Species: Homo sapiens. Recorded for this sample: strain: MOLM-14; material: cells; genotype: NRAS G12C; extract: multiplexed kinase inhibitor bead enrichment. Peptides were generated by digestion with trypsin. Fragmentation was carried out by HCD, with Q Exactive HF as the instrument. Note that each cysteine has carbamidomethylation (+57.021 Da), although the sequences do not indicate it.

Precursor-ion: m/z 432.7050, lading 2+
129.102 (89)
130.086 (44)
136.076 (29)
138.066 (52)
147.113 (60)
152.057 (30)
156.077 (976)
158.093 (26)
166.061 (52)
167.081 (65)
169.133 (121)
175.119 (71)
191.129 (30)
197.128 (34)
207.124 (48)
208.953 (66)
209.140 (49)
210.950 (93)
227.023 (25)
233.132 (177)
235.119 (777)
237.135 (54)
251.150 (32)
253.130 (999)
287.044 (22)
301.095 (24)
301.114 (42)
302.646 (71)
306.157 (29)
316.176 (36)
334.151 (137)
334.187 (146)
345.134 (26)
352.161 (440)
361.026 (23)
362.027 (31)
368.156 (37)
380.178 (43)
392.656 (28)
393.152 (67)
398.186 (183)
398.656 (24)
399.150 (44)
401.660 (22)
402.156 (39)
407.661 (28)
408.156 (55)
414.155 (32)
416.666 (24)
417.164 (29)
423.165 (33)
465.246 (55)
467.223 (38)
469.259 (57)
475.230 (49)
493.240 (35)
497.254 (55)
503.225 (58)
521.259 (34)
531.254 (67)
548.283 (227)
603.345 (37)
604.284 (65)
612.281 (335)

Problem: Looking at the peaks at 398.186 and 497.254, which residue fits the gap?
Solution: Difference 99.068, in line with valine (V) (residue mass 99.068).

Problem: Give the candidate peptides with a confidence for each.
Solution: M(ox)LHVDPH - firm, 98%

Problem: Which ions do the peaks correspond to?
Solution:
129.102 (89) n/a
130.086 (44) n/a
136.076 (29) n/a
138.066 (52) y1-H2O
147.113 (60) n/a
152.057 (30) n/a
156.077 (976) y1
158.093 (26) n/a
166.061 (52) n/a
167.081 (65) n/a
169.133 (121) n/a
175.119 (71) n/a
191.129 (30) n/a
197.128 (34) b2-CH4SO
207.124 (48) n/a
208.953 (66) n/a
209.140 (49) internal-HV-CO
210.950 (93) n/a
227.023 (25) n/a
233.132 (177) a2
235.119 (777) y2-H2O
237.135 (54) internal-HV
251.150 (32) internal-LH
253.130 (999) y2
287.044 (22) n/a
301.095 (24) n/a
301.114 (42) n/a
302.646 (71) y5++
306.157 (29) n/a
316.176 (36) n/a
334.151 (137) n/a
334.187 (146) b3-CH4SO
345.134 (26) n/a
352.161 (440) internal-HVD
361.026 (23) n/a
362.027 (31) n/a
368.156 (37) y3
380.178 (43) b3-H2O
392.656 (28) n/a
393.152 (67) n/a
398.186 (183) b3
398.656 (24) n/a
399.150 (44) n/a
401.660 (22) n/a
402.156 (39) n/a
407.661 (28) n/a
408.156 (55) n/a
414.155 (32) n/a
416.666 (24) n/a
417.164 (29) n/a
423.165 (33) n/a
465.246 (55) internal-LHVD
467.223 (38) y4
469.259 (57) a4
475.230 (49) n/a
493.240 (35) n/a
497.254 (55) b4
503.225 (58) n/a
521.259 (34) n/a
531.254 (67) n/a
548.283 (227) b5-CH4SO
603.345 (37) n/a
604.284 (65) y5
612.281 (335) b5

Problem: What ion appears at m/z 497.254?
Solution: The signal at m/z 497.254 is annotated b4: the first 4 residues (MLHV), charge 1+.